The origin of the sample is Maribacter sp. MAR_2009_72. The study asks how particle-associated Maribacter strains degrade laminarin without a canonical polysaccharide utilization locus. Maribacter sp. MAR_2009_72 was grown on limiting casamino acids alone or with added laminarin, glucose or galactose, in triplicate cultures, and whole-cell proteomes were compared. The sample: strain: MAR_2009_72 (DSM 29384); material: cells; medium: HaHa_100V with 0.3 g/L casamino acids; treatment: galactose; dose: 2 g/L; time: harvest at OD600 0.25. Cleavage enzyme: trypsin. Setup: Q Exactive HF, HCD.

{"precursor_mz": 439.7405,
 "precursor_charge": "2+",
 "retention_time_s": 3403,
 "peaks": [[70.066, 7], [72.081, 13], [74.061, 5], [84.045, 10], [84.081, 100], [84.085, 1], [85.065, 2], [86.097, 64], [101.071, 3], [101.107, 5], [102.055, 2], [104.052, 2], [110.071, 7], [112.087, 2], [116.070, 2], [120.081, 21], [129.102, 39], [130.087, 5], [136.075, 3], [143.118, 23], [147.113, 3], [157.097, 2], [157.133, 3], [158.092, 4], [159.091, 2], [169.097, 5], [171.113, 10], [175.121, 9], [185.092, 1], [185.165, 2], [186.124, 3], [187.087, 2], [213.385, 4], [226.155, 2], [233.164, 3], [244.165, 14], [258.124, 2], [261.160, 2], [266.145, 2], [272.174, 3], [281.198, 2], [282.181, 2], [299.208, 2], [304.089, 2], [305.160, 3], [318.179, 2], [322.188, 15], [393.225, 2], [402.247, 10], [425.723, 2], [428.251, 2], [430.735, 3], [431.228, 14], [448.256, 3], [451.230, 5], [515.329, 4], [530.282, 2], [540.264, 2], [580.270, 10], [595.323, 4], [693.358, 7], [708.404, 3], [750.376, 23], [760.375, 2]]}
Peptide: KGIEEFR
Estimated probability: 0.99
Modifications: none | Theoretical neutral mass: 877.4658 Da | Explained intensity: 60% | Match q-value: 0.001 | Precursor neutral mass: 877.466 Da | Order not fixed by the main ion series: none
What each peak is: imm(E-H2O) 84.045 | imm(K-NH3) 84.081 | imm(L/I) 86.097 | a1 101.107 | imm(E) 102.055 | imm(R-NH3) 112.087 | imm(F) 120.081 | y1-NH3 158.092 | b2-NH3 169.097 | y1 175.121 | b2 186.124 | b3-H2O 281.198 | b3-NH3 282.181 | b3 299.208 | y2-NH3 305.160 | y2 322.188 | b4 428.251 | precursor-H2O 2+ 430.735 | precursor-NH3 2+ 431.228 | y3 451.230 | b5-NH3 540.264 | y4 580.270 | y5 693.358 | y6 750.376